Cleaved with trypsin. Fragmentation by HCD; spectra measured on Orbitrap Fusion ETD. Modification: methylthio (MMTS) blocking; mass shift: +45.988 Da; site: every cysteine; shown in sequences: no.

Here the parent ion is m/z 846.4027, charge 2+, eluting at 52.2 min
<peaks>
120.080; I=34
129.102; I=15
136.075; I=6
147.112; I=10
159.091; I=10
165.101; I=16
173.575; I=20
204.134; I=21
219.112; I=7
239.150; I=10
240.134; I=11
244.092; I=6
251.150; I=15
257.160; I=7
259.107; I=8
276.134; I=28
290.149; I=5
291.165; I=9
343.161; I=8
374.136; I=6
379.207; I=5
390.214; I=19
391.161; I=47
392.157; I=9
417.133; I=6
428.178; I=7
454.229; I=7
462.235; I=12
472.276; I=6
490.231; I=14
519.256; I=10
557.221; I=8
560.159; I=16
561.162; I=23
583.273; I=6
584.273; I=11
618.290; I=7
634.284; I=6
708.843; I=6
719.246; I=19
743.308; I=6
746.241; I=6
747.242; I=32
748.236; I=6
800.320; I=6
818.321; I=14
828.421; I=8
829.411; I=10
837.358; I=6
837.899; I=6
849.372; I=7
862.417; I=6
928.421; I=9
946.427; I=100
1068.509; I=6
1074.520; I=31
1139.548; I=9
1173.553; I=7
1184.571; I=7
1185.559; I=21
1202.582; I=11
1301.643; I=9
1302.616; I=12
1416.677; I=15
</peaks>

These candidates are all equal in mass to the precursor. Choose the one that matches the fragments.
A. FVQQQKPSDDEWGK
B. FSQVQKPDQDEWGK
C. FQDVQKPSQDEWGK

Answer: C

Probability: 0.99
Matched peaks: 120.08 = Imm-F | 129.10 = y_1-H2O+ | 147.11 = y_1+ | 159.09 = Imm-W | 204.13 = y_2+ | 244.09 = QD internal | 257.16 = QK internal | 259.11 = b_2-NH3+ | 276.13 = b_2+ | 343.16 = QDV internal | 374.14 = b_3-NH3+ | 390.21 = y_3+ | 391.16 = b_3+ | 428.18 = PSQD internal | 462.24 = a_4+ | 490.23 = b_4+ | 519.26 = y_4+ | 557.22 = PSQDE internal | 618.29 = b_5+ | 634.28 = y_5+ | 708.84 = y_12++ | 837.90 = precursor-NH3++ | 849.37 = y_7+ | 928.42 = y_8-H2O+ | 946.43 = y_8+ | 1074.52 = y_9+ | 1173.55 = b_10+ | 1184.57 = y_10-H2O+ | 1185.56 = y_10-NH3+ | 1202.58 = y_10+ | 1301.64 = y_11+ | 1416.68 = y_12+